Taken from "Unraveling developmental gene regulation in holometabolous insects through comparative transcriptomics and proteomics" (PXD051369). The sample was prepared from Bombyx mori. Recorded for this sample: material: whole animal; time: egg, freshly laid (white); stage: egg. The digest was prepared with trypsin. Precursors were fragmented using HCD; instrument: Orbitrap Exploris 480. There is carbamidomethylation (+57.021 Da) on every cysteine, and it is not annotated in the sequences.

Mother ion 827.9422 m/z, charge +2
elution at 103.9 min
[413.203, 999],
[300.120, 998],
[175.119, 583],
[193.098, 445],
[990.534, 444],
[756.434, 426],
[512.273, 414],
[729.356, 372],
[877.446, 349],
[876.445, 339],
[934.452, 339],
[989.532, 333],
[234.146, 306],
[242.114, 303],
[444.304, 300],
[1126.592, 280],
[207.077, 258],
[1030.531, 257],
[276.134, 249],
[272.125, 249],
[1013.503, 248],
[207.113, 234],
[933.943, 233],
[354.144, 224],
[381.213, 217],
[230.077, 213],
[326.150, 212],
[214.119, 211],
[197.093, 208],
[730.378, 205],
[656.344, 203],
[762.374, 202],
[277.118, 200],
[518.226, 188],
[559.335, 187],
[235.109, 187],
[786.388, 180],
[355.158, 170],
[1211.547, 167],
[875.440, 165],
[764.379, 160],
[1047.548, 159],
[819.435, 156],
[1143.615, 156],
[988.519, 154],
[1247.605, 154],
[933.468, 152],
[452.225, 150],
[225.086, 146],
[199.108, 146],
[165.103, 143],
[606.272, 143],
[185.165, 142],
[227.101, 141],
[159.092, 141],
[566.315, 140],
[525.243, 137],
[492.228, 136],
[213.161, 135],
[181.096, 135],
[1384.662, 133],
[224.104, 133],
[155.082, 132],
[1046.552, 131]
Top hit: [Formyl]-DGVLVINIEDDRIR
Conf.: highly likely
Other candidates: none close
Modified residues: formylation on the N-terminus | Monoisotopic mass: 1653.8686 Da | Precursor error: +0.8 ppm | Share of listed intensity explained: 35% | Cleavages seen: 8 of 13 | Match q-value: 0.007 | Precursor neutral mass: 1653.870 Da
Identified fragments: 413.203 b4; 300.120 b3; 175.119 y1; 756.434 y13^2; 512.273 b5; 444.304 y3; 1126.592 y9-17; 1030.531 y8; 272.125 a3; 1013.503 y8-17; 656.344 y5-18; 559.335 y4; 819.435 precursor-17^2; 1143.615 y9